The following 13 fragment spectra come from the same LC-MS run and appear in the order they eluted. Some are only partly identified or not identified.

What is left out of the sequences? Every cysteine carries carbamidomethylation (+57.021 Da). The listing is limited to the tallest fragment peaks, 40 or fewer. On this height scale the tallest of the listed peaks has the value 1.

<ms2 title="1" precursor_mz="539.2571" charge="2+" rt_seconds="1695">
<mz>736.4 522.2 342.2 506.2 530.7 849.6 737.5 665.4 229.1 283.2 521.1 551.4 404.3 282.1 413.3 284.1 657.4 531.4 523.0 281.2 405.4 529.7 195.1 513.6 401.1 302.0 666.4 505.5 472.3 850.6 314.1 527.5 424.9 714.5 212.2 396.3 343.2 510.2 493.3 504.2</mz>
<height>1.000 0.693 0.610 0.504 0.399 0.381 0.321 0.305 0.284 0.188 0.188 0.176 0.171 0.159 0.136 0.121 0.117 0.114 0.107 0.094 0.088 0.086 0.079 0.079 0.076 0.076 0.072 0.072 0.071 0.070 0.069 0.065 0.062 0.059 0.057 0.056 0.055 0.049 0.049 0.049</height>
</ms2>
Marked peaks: 212.2: b2-NH3+, 229.1: b2+, 314.1: a3+, 342.2: b3+, 396.3: b4-NH3+, 404.3: y4+, 413.3: b4+, 530.7: parent-H2O++, 551.4: y5+, 657.4: b6-NH3+, 665.4: y6+, 666.4: y6+ isotope, 736.4: y7+, 737.5: y7+ isotope, 849.6: y8+, 850.6: y8+ isotope
Best match: NNIANFGGDR [99%]

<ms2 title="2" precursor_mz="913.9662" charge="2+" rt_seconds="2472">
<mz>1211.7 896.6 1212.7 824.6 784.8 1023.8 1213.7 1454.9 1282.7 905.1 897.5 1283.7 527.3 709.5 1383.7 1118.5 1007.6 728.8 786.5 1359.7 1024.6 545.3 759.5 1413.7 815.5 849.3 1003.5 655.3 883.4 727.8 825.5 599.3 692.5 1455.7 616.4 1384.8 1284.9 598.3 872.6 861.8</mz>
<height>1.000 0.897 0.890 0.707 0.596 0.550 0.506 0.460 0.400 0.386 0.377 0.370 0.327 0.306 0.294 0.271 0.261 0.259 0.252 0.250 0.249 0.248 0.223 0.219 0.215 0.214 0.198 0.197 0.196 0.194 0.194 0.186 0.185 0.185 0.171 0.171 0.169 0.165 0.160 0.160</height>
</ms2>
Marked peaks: 527.3: b5-H2O+, 545.3: b5+, 598.3: b6-H2O+, 599.3: b6-NH3+, 616.4: b6+, 655.3: b7-H2O+, 692.5: y13++ or y6-NH3+, 709.5: y6+, 784.8: y15++, 786.5: b8-H2O+, 824.6: y7+, 825.5: y7+ isotope, 905.1: parent-H2O++, 1003.5: b10+, 1023.8: y9+, 1024.6: y9+ isotope, 1118.5: b11+, 1211.7: y11+, 1212.7: y11+ isotope, 1282.7: y12+, 1283.7: y12+ isotope, 1359.7: b13+, 1383.7: y13+, 1384.8: y13+ isotope, 1413.7: b14-NH3+, 1454.9: y14+, 1455.7: y14+ isotope
Best match: CVIATAGMQADQLALHK [99%]

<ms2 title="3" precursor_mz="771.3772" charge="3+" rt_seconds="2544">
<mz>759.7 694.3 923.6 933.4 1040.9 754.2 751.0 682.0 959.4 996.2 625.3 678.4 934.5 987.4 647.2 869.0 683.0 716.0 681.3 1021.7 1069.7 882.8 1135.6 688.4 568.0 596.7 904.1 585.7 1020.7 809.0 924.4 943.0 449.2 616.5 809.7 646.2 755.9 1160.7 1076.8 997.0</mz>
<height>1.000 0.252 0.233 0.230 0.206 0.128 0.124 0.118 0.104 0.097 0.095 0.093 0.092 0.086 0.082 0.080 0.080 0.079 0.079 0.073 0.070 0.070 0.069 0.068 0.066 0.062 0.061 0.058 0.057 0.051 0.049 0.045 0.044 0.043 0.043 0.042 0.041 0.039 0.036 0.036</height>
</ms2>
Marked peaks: 449.2: b4+, 568.0: b11++, 625.3: y13++, 647.2: b13++, 678.4: b6+, 904.1: b19++, 923.6: y19-H2O++, 933.4: y9+, 934.5: y9+ isotope, 959.4: y20-NH3++ or y20-H2O++, 987.4: b21-H2O++ or b21-NH3++, 996.2: b21++, 1020.7: y10+, 1040.9: y21-H2O++ or y21-NH3++, 1069.7: b22++
Best match: LTYATQADAQAGTSPSDGALAFR [60%]; else anything else [40%]

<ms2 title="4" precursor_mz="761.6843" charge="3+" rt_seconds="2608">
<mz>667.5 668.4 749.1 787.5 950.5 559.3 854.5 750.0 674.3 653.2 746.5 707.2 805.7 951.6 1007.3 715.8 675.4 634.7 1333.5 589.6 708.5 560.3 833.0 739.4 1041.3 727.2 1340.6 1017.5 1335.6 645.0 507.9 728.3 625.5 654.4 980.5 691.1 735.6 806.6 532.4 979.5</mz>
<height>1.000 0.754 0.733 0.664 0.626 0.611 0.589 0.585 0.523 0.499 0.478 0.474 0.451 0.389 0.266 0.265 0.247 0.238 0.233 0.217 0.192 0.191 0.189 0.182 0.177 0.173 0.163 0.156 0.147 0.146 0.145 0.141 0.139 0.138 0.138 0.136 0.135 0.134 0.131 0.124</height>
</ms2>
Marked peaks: 532.4: y9++, 559.3: y5+, 560.3: y5+ isotope, 589.6: y10++, 667.5: b12++, 674.3: y6+, 675.4: y6+ isotope, 746.5: b7+, 749.1: b13++, 787.5: y7+, 805.7: b14++, 950.5: y8+, 951.6: y8+ isotope, 1007.3: y17++, 1333.5: b12+
Best match: GNVPNTYAECNIYLDPESAR [90%]

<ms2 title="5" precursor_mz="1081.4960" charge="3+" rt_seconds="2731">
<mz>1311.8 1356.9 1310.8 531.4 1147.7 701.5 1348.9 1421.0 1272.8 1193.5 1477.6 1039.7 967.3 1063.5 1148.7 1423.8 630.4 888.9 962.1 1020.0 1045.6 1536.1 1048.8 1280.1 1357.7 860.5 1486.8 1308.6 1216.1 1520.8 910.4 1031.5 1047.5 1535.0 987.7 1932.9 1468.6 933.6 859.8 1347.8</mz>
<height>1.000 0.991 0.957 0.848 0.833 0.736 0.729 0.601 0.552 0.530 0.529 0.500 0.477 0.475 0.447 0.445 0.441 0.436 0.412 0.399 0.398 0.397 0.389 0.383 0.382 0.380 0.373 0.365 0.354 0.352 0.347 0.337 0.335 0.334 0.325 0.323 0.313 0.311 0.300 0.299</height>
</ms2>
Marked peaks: 531.4: y4+, 630.4: y5+, 701.5: y6+, 910.4: b17++, 933.6: b8+, 962.1: y17++, 967.3: b18++, 987.7: y9+, 1039.7: b19-H2O++, 1047.5: b9+, 1048.8: b19++, 1147.7: y10+, 1148.7: y10+ isotope, 1310.8: y11+, 1347.8: b25-H2O++, 1356.9: b25++, 1421.0: b26++, 1423.8: y12+, 1477.6: b27++, 1520.8: b14+, 1535.0: b28++, 1932.9: b18+
Best match: LFGSHVEYNSADEAGNQLYCQSAAVQIDR [99%]

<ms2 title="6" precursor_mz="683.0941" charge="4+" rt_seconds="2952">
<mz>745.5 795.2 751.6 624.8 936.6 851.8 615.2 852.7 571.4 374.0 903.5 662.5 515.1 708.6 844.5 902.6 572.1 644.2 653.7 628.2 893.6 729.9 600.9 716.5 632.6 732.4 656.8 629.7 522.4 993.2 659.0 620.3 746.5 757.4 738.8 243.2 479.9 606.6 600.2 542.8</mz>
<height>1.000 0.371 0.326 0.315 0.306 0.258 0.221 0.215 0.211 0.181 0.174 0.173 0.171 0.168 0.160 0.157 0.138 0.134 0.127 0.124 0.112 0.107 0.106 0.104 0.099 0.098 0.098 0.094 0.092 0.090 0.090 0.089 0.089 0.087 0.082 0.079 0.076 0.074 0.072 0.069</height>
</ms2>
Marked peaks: 522.4: y9++, 606.6: b13-NH3++, 615.2: b13++, 716.5: b7+, 738.8: b15++, 745.5: y6+, 746.5: y6+ isotope, 751.6: y14++, 795.2: y15++ or b17++, 851.8: y16++, 936.6: b20++, 993.2: b21++
Best match: KAECAVGVAAAISSCGGPANIPCIISR [90%]

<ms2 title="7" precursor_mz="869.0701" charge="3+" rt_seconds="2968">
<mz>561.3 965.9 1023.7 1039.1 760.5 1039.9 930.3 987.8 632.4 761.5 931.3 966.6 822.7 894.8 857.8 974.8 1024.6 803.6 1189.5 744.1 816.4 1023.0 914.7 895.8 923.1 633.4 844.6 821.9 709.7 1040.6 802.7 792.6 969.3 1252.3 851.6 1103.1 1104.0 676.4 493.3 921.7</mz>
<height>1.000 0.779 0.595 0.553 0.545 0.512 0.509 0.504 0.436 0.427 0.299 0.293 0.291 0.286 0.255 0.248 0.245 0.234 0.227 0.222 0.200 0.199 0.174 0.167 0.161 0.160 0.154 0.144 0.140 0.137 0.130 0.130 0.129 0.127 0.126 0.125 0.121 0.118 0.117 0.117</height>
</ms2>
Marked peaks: 561.3: y5+, 632.4: y6+, 633.4: y6+ isotope, 676.4: b6+, 709.7: y13++, 760.5: y7+, 816.4: b15++, 894.8: y16++, 914.7: b17-H2O++, 930.3: y17++, 965.9: y18++, 974.8: y9+, 987.8: b18++, 1023.0: b19++, 1039.1: y19++, 1103.1: y20++, 1189.5: y22++
Best match: IDDGQFAATMHGLNCTLQAPSAMR [90%]

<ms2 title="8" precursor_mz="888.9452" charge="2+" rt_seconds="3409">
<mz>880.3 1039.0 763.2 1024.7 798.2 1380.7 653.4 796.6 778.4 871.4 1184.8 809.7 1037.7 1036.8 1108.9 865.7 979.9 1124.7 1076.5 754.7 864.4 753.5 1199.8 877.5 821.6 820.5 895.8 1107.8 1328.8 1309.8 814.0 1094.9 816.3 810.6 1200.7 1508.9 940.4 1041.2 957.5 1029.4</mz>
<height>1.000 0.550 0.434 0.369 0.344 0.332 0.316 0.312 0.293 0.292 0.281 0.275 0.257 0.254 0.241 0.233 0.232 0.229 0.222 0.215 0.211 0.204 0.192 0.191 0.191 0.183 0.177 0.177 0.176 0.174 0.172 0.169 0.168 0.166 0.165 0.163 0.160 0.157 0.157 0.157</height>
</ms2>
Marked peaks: 753.5: y6+, 796.6: b9+, 864.4: y7-H2O+, 880.3: parent-H2O++, 895.8: b10+, 1024.7: b11+, 1184.8: b12+, 1309.8: y12+, 1380.7: y13+
Best match: IALVAAGSLVECSPDQF [90%]

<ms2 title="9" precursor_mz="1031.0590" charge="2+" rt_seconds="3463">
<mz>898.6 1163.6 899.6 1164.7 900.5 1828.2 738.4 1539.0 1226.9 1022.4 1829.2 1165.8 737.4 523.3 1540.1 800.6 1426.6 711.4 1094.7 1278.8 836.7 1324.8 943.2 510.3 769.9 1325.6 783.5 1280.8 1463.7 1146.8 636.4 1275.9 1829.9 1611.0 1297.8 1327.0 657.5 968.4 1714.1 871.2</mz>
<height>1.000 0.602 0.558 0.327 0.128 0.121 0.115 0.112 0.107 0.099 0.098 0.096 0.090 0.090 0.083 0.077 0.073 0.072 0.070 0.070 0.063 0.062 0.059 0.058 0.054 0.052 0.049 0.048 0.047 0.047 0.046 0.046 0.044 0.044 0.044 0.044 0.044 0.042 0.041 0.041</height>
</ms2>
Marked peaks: 523.3: y5+, 636.4: y6+, 737.4: y7+, 783.5: b7+, 836.7: y8+, 898.6: b8+, 899.6: b8+ isotope, 1022.4: parent-H2O++, 1094.7: b10+, 1163.6: y11+, 1164.7: y11+ isotope, 1278.8: y12+, 1324.8: b12+, 1325.6: b12+ isotope, 1539.0: b14+, 1540.1: b14+ isotope, 1828.2: b17+, 1829.2: b17+ isotope
Best match: RVPVFALDPVMVTISSDSK [90%]

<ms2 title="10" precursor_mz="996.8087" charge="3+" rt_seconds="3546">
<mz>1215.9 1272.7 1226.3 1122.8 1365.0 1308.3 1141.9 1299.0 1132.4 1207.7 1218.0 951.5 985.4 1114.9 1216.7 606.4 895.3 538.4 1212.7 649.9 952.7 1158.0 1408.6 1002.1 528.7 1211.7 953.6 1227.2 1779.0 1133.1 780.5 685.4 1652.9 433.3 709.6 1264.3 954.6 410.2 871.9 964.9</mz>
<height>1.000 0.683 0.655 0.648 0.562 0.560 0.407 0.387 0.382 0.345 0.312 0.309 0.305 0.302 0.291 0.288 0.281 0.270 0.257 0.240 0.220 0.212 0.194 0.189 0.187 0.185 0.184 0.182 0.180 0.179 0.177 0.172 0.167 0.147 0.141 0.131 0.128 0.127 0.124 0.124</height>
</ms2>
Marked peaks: 538.4: y4+, 606.4: y11++, 649.9: y12++, 951.5: y9+, 952.7: y9+ isotope, 1114.9: y10+, 1122.8: y20++, 1132.4: b22-H2O++, 1211.7: y11+, 1215.9: y22++, 1226.3: b24++, 1408.6: y26++
Best match: DGTTAIVSNFGLHDFDSPYGDAGLYLSR [90%]

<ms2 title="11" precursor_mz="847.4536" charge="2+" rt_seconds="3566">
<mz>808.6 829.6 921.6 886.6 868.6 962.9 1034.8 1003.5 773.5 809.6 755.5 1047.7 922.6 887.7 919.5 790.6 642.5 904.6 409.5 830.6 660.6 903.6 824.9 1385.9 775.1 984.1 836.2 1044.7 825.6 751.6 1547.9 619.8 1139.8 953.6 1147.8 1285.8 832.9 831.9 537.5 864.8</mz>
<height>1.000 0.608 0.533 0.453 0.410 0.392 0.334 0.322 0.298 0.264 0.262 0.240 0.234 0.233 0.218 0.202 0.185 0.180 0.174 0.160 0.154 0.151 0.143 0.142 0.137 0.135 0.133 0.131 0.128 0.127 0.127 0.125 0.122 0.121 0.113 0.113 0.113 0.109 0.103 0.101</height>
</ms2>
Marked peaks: 409.5: y3+, 537.5: y4+, 642.5: b7-H2O+, 660.6: y12++, 751.6: y6+, 755.5: b8-H2O+, 773.5: b8+, 808.6: y7+, 809.6: y7+ isotope, 868.6: b9-H2O+, 886.6: b9+, 887.7: b9+ isotope, 903.6: y8-H2O+, 904.6: y8-NH3+, 921.6: y8+, 922.6: y8+ isotope, 1034.8: y9+, 1044.7: b11+, 1139.8: b12-H2O+, 1147.8: y10+, 1285.8: b13+, 1547.9: b15+
Best match: DTSAGDLLLGTLQVYK [99%]

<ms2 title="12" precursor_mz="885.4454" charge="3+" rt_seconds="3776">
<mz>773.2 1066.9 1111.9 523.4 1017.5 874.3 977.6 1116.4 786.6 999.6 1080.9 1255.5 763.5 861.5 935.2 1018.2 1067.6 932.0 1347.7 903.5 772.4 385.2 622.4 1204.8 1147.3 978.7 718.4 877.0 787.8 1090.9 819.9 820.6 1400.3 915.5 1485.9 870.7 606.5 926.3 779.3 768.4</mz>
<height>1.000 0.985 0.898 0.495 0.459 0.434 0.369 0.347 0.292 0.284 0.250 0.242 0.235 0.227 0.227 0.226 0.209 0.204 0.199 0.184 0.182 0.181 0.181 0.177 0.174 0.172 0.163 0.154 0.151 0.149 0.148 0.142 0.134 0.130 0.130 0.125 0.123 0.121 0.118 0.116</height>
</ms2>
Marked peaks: 523.4: y4+, 622.4: y5+, 768.4: b6-H2O+, 772.4: y13++, 786.6: b6+, 787.8: b6+ isotope, 861.5: y7-NH3+ or y15-H2O++, 870.7: y15++, 915.5: b7+, 926.3: y16-H2O++, 935.2: y16++, 977.6: y8+, 978.7: y8+ isotope, 1017.5: b17++, 1066.9: b18++, 1080.9: y18++, 1090.9: y9+, 1111.9: b9+, 1116.4: y19++, 1347.7: y11+
Best match: YLFAYQEPVPVEQLVQQVCDTK [90%]

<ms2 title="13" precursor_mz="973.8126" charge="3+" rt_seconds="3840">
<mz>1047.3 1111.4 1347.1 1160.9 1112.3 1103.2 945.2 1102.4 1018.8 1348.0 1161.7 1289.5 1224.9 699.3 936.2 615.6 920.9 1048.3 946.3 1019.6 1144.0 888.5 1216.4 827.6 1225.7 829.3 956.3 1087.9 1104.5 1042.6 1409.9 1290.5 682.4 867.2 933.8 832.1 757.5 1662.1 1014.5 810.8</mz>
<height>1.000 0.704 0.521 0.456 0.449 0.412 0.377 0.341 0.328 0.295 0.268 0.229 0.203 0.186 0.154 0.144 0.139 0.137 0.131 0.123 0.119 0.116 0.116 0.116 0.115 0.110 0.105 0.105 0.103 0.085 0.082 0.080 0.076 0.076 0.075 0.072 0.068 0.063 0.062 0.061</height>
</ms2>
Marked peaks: 615.6: y12++, 682.4: b6-NH3+, 699.3: b6+, 757.5: y15++, 827.6: b7+, 867.2: b8-NH3+, 888.5: y17++, 936.2: y18-H2O++ or y26+++, 945.2: y18++, 1014.5: b9-NH3+, 1018.8: y19++, 1047.3: y20++, 1111.4: y21++, 1160.9: y22++, 1224.9: y23++, 1289.5: y24++, 1347.1: y25++
Best match: NIDEQVQGFLDFVNASPSAFHAVQSAK [90%]

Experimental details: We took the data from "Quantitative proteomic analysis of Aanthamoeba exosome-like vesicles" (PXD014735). This sample is of Acanthamoeba castellanii origin. The study characterises extracellular vesicles released by the free-living amoeba Acanthamoeba castellanii and tests their effects on host cells. Vesicles purified from culture supernatant were profiled by label-free LC-MS/MS proteomics in a single run. Sample details: strain: ATCC 30010; material: extracellular vesicles from culture supernatant; medium: PYG medium (proteose peptone yeast extract glucose); extract: exosome-like vesicle protein, trypsin digest, desalted. Protease used: trypsin. Fragmentation by CID; spectra measured on LTQ Orbitrap. Fragments were measured at unit resolution, so match them within 0.5 m/z.